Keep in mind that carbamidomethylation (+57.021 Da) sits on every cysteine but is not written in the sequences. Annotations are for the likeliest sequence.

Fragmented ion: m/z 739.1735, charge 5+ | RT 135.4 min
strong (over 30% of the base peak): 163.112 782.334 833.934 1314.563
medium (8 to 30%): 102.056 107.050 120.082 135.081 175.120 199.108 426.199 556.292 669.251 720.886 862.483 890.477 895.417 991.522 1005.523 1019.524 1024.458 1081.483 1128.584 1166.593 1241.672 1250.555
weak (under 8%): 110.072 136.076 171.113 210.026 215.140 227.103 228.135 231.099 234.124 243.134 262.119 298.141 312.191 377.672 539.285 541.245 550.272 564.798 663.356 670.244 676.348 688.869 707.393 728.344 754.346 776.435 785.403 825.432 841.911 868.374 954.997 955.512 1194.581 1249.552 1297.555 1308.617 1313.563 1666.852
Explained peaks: 102.06: Imm-E; 110.07: Imm-H; 120.08: Imm-F; 171.11: int GL; 175.12: y1; 199.11: int PE-CO; 215.14: int LT; 227.10: int PE; 228.14: int LN; 231.10: int TE; 234.12: int NF-CO; 243.13: int EI; 262.12: int NF; 298.14: int PEA; 426.20: int PEAQ; 539.29: int PEAQI; 541.25: b10++; 556.29: y14+++; 564.80: y9++; 669.25: b6; 676.35: int PEAQIH; 720.89: y12++; 728.34: b13++; 782.33: b7; 785.40: y13++; 833.93: y14++; 841.91: b15++; 862.48: y7; 890.48: y15++; 895.42: b8; 955.00: y16++; 991.52: y8; 1005.52: y17++; 1024.46: b9; 1081.48: b10; 1128.58: y9; 1241.67: y10; 1308.62: b12; 1666.85: y14
Potential peptides:
#1 ADTHDEILEGLNFNLTEIPEAQIHEGFQELLR [near certain]
Mods: none
Monoisotopic mass: 3690.8166 Da
Precursor error: +3.9 ppm
Bond coverage: 18 of 31
Source protein: Alpha-1-antitrypsin (SERPINA1, P01009)
Residues: 94-125
Observed mass: 3690.831 Da
Stretches of unproven order: A1-E6, L11-N12, N14-L15, A21-Q22, G26-L31

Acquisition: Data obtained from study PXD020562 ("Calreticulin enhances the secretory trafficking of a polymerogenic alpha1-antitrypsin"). In terms of species, the sample is from Homo sapiens. Conditions of this sample: strain: Huh7.5; material: hepatoma cells; treatment: transfected with eYFP-ATZ; extract: GFP-Trap pull-down of eYFP-ATZ. Digestion of the proteins employed trypsin. Ion dissociation was performed by HCD.